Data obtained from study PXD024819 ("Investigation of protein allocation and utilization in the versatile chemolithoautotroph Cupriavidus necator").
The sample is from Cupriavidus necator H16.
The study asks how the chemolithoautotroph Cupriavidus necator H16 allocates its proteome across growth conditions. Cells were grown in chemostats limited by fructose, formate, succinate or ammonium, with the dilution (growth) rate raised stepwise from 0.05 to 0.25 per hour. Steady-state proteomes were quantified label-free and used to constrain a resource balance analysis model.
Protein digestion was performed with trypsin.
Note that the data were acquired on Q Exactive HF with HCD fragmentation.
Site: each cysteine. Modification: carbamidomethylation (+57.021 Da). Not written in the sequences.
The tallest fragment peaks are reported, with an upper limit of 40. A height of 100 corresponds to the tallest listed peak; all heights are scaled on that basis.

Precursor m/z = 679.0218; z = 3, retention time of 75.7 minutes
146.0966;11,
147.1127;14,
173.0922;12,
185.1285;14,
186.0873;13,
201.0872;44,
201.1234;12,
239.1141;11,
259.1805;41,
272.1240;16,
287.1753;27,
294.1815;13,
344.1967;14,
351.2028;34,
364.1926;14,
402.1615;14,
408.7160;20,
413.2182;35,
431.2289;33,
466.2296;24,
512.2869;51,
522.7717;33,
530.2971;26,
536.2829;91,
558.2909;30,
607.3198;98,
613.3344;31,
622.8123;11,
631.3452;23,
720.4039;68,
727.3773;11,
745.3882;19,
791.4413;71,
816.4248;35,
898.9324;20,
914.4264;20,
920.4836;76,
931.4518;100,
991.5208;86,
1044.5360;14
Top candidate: (+26)-LFGSVTNADIAEALAGQGFK
Estimated probability: 0.75
Could also be: none found
Fragment matches:
931.45,b9
607.32,y6
536.28,y5
991.52,y10
920.48,y9
791.44,y8
720.40,y7
512.29,b5-H2O
201.09,internal AE
259.18,a2
413.22,b4-H2O
816.42,b8
351.20,y3
431.23,b4
613.33,b6-H2O
287.18,b2
530.30,b5
631.35,b6
914.43,b9-NH3
745.39,b7
272.12,internal AEA
185.13,internal IA
344.20,b3
147.11,y1
402.16,internal TNAD
1044.54,b10
294.18,y2
186.09,internal NA
201.12,internal VT
173.09,internal AE-CO
727.38,b7-H2O